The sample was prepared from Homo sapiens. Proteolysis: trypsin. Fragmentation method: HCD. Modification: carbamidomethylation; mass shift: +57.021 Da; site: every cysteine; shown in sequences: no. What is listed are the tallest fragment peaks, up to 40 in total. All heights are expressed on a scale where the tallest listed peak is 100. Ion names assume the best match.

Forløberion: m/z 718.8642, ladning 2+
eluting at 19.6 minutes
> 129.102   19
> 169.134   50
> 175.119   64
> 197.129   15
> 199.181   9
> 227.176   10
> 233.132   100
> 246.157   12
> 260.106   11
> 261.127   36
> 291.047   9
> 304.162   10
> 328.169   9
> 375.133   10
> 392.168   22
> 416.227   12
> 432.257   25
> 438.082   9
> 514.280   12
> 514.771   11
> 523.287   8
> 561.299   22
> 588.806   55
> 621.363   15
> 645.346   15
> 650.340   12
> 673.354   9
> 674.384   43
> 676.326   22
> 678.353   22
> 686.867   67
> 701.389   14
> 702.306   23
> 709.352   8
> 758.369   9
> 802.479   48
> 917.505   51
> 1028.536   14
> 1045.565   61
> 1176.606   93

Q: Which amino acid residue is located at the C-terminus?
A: Arginine [R].

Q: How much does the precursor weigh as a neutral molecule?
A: 1435.714 Da, which is the difference m/z − 1.00728 multiplied by 2.

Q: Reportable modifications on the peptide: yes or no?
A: Yep: oxidation on M1.

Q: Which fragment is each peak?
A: y1 +R 175.119 | y2 +E 304.162 | y3 +K 432.257 | y4 +E 561.299 | y5 +L 674.384 | y6 +K 802.479 | y7 +D 917.505 | y8 +Q 1045.565 | y8++ 523.287 | y9 +M 1176.606 | y9++ 588.806 | y10++ +I 645.346 | b2 +M[+15.9949]I 261.127 | b3 +M 392.168 | y8-NH3 1028.536 | y8-H2O++ 514.280 | y8-NH3++ 514.771 | b2-CH4SO 197.129 | b3-CH4SO 328.169 | a2 233.132 | precursor-CH4SO++ 686.867 | MQ internal 260.106 | MQD internal 375.133

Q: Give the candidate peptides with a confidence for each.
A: M[+15.9949]IMQDKLEKER
Conf.: 0.99
Next best: none found

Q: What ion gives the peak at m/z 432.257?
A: Assignment for m/z 432.257: y3, i.e. the last 3 residues (KER), charge 1+.

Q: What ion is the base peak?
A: For m/z 233.132, the assignment is a2: the first 2 residues (MI), charge 1+, minus CO.

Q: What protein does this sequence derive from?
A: Heat shock 70 kDa protein 4L (HSPA4L, O95757), residues 607 to 617 (shared; other genes: 2).